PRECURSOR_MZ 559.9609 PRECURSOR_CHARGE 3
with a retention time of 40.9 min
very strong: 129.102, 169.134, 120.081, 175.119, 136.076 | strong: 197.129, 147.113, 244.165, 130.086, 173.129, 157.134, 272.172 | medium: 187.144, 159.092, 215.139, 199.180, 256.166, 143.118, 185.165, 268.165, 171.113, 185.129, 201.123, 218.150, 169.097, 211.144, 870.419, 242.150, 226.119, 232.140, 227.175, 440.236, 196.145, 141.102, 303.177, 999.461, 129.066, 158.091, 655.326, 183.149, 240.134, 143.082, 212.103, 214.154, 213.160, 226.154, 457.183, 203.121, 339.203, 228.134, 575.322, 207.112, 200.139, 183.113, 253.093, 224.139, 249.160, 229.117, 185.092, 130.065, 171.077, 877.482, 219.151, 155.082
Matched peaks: 175.119 (y1 +R), 232.140 (y2 +G), 303.177 (y3 +A), 440.236 (y4 +H), 655.326 (y6 +SQ), 870.419 (y8 +SQ), 999.461 (y9 +E), 129.066 (b2 +GA), 226.119 (b3 +P), 158.091 (y1-NH3), 877.482 (b10-H2O)
Sequence: GAPVAALVESQSQHAGR (highly likely)
Modified residues: none; Calculated mass: 1676.8594 Da; Error: +0.9 ppm; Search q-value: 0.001; From protein: Large ribosomal subunit protein uL2 (rplB, A0A6A7RWM5); Residues the ladder does not order: G1-A2, V4-V8, S10-Q11, S12-Q13

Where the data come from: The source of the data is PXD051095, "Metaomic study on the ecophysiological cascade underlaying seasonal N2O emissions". The sample: organism: wastewater treatment plant microbial community; extract: total protein, tryptic peptides. Digestion of the proteins employed trypsin. These are HCD spectra acquired on Q Exactive Plus.